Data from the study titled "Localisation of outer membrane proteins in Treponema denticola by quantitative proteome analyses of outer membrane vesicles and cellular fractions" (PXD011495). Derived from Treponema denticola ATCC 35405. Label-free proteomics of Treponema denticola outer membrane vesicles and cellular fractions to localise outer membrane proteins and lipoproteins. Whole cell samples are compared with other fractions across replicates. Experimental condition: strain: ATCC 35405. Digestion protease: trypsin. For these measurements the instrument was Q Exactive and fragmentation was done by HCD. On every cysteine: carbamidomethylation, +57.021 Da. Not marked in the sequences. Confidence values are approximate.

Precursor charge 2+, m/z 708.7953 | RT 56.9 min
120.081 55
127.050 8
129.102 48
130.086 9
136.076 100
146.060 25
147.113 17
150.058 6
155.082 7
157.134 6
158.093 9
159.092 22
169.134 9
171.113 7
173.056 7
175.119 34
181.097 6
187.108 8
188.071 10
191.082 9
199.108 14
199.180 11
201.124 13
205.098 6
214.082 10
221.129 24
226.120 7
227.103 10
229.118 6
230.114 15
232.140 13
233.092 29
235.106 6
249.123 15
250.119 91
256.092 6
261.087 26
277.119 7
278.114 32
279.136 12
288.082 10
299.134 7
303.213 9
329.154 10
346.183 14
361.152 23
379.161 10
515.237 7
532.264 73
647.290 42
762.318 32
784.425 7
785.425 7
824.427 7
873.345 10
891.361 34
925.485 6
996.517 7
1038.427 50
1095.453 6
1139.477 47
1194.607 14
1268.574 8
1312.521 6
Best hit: NYTFEDDWNGR
Probability correct: 0.99
Alternative assignments: none close
PTMs: none | Theoretical neutral mass: 1415.5742 Da | Share of listed intensity explained: 65% | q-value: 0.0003 | Species: Treponema denticola
Fragment assignments:
mz,ion
175.12,y1
232.14,y2
346.18,y3
532.26,y4
647.29,y5
762.32,y6
891.36,y7
1038.43,y8
1139.48,y9
278.11,b2
379.16,b3
158.09,y1-NH3
329.15,y3-NH3
515.24,y4-NH3
873.35,y7-H2O
261.09,b2-NH3
361.15,b3-H2O
250.12,a2
221.13,int TF-CO
249.12,int TF
277.12,int FE
120.08,immonium F
136.08,immonium Y
159.09,immonium W